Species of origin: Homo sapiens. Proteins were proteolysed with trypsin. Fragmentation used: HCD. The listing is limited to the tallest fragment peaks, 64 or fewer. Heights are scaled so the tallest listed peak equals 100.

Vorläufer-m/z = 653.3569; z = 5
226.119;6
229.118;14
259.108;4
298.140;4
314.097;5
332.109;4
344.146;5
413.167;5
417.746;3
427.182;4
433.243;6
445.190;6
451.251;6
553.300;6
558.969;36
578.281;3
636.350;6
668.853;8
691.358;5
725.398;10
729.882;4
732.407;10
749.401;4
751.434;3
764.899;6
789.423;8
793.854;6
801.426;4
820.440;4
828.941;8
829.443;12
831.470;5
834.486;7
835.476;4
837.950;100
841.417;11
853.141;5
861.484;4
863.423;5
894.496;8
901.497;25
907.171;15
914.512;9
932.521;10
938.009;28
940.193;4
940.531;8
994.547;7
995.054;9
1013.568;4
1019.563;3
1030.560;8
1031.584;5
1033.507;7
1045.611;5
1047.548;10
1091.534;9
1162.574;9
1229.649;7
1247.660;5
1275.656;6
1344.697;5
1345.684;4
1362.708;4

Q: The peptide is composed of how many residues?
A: Length: 29 residues.

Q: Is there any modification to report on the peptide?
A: No.

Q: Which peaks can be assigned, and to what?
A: y_4 at 433.243; y_8 at 841.417; y_12++ at 668.853; y_13++ +L at 725.398; y_14++ +Q at 789.423; y_15++ +P at 837.950; y_15+++ at 558.969; y_16++ +L at 894.496; y_17++ +S at 938.009; y_18++ +L at 994.547; y_24+++ at 907.171; y_25+++ +V at 940.193; b_2 +LD at 229.118; b_3 +D at 344.146; b_4 +T at 445.190; b_9 at 1091.534; b_11 +IA at 1275.656; y_15-H2O++ at 828.941; y_15-NH3++ at 829.443; b_4-H2O at 427.182; b_13-NH3++ at 729.882; a_11 at 1247.660; internal PQ at 226.119; internal DDT-H2O at 314.097; internal DDT at 332.109; y_25+++ isotope at 940.531; y_18++ isotope at 995.054

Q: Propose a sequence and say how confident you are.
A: LDDTVYLRDIALSLPQLPRELPSSHTNAK, 98%